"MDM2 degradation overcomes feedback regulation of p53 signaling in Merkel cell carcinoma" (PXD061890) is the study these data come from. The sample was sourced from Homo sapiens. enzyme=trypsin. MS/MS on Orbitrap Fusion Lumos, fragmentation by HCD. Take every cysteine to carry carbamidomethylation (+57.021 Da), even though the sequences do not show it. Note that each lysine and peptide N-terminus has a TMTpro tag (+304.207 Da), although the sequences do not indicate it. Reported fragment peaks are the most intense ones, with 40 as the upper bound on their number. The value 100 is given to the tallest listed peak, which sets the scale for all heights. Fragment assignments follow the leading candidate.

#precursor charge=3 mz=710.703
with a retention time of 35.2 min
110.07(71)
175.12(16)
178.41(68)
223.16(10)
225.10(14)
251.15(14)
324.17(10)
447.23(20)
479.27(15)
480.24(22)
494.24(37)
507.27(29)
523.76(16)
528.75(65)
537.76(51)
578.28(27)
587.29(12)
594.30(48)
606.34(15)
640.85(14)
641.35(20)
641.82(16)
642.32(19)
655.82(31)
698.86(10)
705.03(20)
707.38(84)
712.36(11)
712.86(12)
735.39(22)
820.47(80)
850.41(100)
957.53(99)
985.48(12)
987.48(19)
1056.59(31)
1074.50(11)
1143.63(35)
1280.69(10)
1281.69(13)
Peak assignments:
175.12,y1
447.23,y4
594.30,y5
707.38,y6
820.47,y7
957.53,y8
479.27,y8(2+)
1056.59,y9
1143.63,y10
1280.69,y11
640.85,y11(2+)
507.27,b2
606.34,b3
735.39,b4
850.41,b5
987.48,b6
494.24,b6(2+)
1074.50,b7
537.76,b7(2+)
587.29,b8(2+)
655.82,b9(2+)
712.36,b10(2+)
528.75,b7-18(2+)
578.28,b8-18(2+)
705.03,parent-17(3+)
223.16,internal-HL-28
225.10,internal-HS
251.15,internal-HL
324.17,internal-HSV
110.07,imm H
641.35,y11(2+) iso1
712.86,b10(2+) iso1
1281.69,y11 iso1
Top hit: SDVEDHSVHLLFSANR, probability 0.99
PTMs: only the fixed ones; Elemental formula: C86[13C]7H145N25[15N]2O30; Calculated monoisotopic mass: 2129.0826 Da; Backbone bonds with an ion: 12 of 15; Order not shown by the fragments: S1-D2, S13-N15